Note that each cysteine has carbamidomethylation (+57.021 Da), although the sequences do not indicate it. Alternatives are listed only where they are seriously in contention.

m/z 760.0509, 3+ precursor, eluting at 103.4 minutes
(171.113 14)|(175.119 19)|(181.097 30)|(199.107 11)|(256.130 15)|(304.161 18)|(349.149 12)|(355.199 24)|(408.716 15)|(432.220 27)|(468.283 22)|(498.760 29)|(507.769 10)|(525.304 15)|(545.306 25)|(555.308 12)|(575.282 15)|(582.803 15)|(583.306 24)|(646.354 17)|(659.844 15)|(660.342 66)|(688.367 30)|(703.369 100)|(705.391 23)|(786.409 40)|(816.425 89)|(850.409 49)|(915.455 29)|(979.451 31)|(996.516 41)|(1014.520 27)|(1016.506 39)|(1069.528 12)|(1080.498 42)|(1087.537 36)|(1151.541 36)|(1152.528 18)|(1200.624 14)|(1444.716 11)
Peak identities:
y1	175.119
y2	304.161
y3	432.220
y4	545.306
y5	646.354
y6	703.369
y7	850.409
y8	979.451
y9	1080.498
y10	1151.541
b5	468.283
b6	525.304
b7	688.367
b8	816.425
b10	1014.520
y7-CH4SO	786.409
y8-CH4SO	915.455
y9-CH4SO	1016.506
y10-CH4SO	1087.537
y11-CH4SO	1200.624
y13-H2O	1444.716
b10-H2O	996.516
int. AV	171.113
int. PT-H2O	181.097
int. PT	199.107
int. PSA	256.130
int. GYQ	349.149
int. PSAV	355.199
int. PSAVGY	575.282
Hits: {"IPSAVGYQPTLATEM[Oxidation]GTLQER": "very high"}
Calculated mass: 2277.1311 Da
Bonds covered: 15 of 20
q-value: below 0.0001
From protein: ATP synthase subunit beta (atpD, Q6MGM7)
Taxon: Bdellovibrio bacteriovorus
Observed mass: 2277.131 Da
Residues whose order the peaks leave open: I1-V5, P9-T10

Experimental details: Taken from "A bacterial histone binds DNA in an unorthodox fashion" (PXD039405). The protease here was trypsin. The experiment used HCD for fragmentation.